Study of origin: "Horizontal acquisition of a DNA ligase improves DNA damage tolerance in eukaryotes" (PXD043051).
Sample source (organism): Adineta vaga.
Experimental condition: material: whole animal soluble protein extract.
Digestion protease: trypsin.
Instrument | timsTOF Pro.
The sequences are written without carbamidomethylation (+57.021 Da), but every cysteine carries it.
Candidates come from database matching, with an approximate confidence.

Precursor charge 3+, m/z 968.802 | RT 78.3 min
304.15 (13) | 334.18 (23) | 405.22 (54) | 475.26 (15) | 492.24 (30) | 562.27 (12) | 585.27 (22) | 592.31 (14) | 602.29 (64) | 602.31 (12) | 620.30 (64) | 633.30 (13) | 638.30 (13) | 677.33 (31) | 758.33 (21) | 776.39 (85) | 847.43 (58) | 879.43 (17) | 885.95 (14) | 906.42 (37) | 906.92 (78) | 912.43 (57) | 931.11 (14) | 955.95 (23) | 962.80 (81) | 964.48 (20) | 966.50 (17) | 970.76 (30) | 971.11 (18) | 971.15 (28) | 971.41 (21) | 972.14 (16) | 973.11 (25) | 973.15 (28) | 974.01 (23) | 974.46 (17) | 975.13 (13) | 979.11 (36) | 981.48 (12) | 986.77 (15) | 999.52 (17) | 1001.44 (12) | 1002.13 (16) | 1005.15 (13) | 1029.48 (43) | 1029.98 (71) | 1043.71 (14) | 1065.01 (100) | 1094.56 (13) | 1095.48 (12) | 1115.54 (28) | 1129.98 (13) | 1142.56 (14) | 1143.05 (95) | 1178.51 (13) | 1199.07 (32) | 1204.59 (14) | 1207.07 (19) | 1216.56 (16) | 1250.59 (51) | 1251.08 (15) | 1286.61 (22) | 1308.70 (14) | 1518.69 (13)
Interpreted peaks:
906.42 → y16++
955.95 → y17++ +V
1065.01 → y19++ +AF
1143.05 → y21++ +GV
1207.07 → y22++ +Q
1250.59 → y23++ +S
334.18 → b3+ +IGY
405.22 → b4+ +A
492.24 → b5+ +S
620.30 → b6+ +Q
677.33 → b7+ +G
776.39 → b8+ +V
847.43 → b9+ +A
885.95 → b17++
1029.48 → b20++ +GDN[+0.9840]
602.29 → b6-H2O+
1142.56 → b22-H2O++
592.31 → a6+
962.80 → parent-H2O+++
906.92 → y16++ iso1
1029.98 → b20++ iso1
Best match: IGYASQGVAFVPISGWHGDN[+0.9840]MIEPTEK
P(correct): 65%
Observed mass: 2903.384 Da